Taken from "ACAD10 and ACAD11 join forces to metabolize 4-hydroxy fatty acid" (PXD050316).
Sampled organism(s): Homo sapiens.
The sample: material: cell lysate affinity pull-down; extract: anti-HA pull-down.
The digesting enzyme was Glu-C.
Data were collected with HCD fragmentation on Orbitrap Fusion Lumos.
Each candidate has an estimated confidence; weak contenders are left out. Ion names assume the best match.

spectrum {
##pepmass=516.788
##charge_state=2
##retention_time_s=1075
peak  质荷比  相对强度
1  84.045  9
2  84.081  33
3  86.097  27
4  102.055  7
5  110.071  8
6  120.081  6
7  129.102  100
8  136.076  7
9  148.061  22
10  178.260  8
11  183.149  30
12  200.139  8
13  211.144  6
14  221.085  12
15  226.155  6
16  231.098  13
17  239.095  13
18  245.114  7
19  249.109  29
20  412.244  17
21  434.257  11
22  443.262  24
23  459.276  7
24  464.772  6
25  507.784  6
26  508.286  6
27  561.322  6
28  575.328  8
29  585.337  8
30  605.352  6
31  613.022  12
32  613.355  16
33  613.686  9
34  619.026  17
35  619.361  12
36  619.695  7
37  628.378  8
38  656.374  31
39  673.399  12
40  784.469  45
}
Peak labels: y1 at 148.061, y2 at 249.109, y8²⁺ at 459.276, b5 at 585.337, b6 at 656.374, b7 at 784.469, b8²⁺ at 443.262, y2-H2O at 231.098, b8-H2O²⁺ at 434.257, a6 at 628.378, precursor-H2O²⁺ at 507.784, immonium E-H2O at 84.045, immonium K-NH3 at 84.081, immonium L/I at 86.097, immonium E at 102.055, precursor-H2O²⁺ 13C at 508.286
Call: DRLVTAKTE
ID confidence: 99%
Alternatives: none close
Modifications: none
Explained intensity: 46%
Cleavages seen: 5 of 8
From protein: Nucleolar protein 12 (NOL12, Q9UGY1)
Observed mass: 1031.561 Da
Stretches of unproven order: R2-T5